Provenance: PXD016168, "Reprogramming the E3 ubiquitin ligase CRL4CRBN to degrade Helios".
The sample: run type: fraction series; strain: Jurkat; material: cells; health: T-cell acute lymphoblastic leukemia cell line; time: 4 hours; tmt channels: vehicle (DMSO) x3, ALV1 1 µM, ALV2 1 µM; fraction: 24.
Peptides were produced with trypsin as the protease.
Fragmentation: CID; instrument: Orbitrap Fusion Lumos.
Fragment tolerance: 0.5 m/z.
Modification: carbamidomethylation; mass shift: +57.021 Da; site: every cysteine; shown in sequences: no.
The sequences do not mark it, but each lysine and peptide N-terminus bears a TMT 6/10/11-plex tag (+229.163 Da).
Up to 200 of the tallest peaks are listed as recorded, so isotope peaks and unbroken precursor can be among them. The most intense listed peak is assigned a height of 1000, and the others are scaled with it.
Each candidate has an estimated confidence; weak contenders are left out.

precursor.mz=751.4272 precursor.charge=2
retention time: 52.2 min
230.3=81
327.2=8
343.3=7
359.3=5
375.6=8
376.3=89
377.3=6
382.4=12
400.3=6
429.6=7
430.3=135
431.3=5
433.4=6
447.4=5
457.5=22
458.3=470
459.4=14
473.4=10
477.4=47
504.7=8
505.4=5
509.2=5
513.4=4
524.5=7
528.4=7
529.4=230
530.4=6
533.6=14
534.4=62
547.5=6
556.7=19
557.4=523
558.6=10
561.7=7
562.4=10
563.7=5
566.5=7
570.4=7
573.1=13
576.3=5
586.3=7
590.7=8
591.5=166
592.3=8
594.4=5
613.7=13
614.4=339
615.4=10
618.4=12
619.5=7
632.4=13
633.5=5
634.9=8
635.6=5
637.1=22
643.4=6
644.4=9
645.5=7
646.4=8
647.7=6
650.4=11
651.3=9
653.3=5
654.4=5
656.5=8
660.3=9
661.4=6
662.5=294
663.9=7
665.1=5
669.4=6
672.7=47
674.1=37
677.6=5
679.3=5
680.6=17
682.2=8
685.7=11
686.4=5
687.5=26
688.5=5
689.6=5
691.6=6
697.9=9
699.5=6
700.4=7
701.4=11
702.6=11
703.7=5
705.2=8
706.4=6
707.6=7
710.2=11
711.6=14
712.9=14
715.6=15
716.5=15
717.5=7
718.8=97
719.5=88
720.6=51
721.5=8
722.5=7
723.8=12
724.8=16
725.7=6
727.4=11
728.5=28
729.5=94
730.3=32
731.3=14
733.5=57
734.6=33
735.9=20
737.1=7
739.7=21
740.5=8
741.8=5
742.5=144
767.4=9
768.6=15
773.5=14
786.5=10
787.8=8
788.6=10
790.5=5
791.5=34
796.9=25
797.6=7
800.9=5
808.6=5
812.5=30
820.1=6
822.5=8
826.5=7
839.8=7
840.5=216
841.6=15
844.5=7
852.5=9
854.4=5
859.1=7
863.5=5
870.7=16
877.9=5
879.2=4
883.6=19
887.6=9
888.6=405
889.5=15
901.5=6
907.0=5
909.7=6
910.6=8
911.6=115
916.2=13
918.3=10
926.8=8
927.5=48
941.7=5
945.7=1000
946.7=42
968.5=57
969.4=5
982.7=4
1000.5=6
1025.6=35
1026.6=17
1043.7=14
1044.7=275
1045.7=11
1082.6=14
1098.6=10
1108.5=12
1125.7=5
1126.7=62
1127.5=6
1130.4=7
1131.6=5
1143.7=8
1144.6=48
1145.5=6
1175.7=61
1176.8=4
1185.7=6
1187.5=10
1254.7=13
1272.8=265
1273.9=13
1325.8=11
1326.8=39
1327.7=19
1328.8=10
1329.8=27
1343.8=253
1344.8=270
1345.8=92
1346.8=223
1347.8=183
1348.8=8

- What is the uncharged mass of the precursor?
  With 1.00728 as the proton mass, (m/z − 1.00728) × 2 = 1500.840 Da.

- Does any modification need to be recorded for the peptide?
  Nope.

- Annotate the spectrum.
  945.7 y8, 557.4 b3, 458.3 b2, 888.6 y7, 614.4 b4, 662.5 y5, 1044.7 y9, 529.4 a3, 840.5 b6, 591.5 y4, 742.5 prec-18^2+, 430.3 a2, 911.6 b7, 376.3 y1, 1126.7 b10, 534.4 y3, 1175.7 y10, 968.5 b8, 927.5 y8-18, 477.4 y2, 946.7 y8 iso1, 1025.6 b9, 791.5 y6, 812.5 a6, 1026.6 b9 iso1, 889.5 y7 iso1, 841.6 b6 iso1, 459.4 b2 iso1, 1045.7 y9 iso1, 615.4 b4 iso1, 558.6 b3 iso1, 592.3 y4 iso1, 377.3 y1 iso1, 1127.5 b10 iso1, 969.4 b8 iso1, 1176.8 y10 iso1

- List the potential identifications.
  PMVGPEAGGTK [very strong]

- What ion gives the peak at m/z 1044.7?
  The peak at m/z 1044.7 comes from y9, that is, the last 9 residues (VGPEAGGTK), charge 1+.

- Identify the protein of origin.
  STE20-like serine/threonine-protein kinase (SLK, Q9H2G2), residues 588 to 598.